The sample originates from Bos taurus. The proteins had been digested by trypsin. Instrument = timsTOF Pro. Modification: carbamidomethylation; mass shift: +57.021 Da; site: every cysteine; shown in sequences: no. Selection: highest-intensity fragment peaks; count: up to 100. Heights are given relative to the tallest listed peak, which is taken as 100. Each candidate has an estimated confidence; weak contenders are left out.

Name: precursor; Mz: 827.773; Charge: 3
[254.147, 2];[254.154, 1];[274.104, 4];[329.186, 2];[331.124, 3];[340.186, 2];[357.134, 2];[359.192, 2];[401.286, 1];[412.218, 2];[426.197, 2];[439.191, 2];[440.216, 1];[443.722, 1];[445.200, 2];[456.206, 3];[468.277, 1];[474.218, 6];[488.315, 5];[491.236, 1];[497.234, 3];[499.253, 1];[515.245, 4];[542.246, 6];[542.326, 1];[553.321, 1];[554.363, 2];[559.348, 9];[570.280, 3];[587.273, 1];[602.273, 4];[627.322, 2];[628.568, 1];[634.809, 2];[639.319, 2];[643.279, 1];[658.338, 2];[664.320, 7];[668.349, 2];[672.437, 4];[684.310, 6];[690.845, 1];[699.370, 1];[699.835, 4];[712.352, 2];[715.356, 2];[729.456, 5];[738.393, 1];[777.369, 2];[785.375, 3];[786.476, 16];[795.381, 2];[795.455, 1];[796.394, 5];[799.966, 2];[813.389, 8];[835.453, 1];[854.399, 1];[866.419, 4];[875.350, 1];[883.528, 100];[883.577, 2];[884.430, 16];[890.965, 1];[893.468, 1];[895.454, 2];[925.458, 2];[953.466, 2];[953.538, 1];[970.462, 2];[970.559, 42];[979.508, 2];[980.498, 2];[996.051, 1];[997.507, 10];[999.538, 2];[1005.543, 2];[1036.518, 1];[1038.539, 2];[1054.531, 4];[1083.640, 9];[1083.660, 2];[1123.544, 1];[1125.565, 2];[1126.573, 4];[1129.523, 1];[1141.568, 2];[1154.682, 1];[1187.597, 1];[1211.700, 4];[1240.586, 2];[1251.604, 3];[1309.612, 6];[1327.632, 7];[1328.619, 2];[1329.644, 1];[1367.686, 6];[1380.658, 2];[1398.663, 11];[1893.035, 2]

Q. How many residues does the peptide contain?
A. 26 amino acid residues.

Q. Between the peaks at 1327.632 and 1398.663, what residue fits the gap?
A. Observed 71.031, residue mass 71.037, matched to alanine (A).

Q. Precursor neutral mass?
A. Neutral mass: 2480.297 Da; formula: (m/z − 1.00728) × 3.

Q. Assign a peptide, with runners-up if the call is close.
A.
#1 VTASDPLEALGSEGALSPGGLASLLR - 99%

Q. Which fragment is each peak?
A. 401.286 y(3), 488.315 y(4), 559.348 y(5), 672.437 y(6), 729.456 y(7), 786.476 y(8), 883.528 y(9), 970.559 y(10), 1083.640 y(11), 542.326 y(11) 2+, 1154.682 y(12), 1211.700 y(13), 359.192 b(4), 474.218 b(5), 813.389 b(8), 884.430 b(9), 997.507 b(10), 1054.531 b(11), 1141.568 b(12), 1327.632 b(14), 1398.663 b(15), 953.538 y(10)-NH3, 890.965 y(19)-NH3 2+, 1893.035 y(20)-H2O, 254.147 b(3)-H2O, 456.206 b(5)-H2O, 795.381 b(8)-H2O, 866.419 b(9)-H2O, 979.508 b(10)-H2O, 1036.518 b(11)-H2O, 1123.544 b(12)-H2O, 1309.612 b(14)-H2O, 1380.658 b(15)-H2O, 331.124 int(GSEG), 340.186 int(PLE)

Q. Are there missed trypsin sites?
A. None were missed.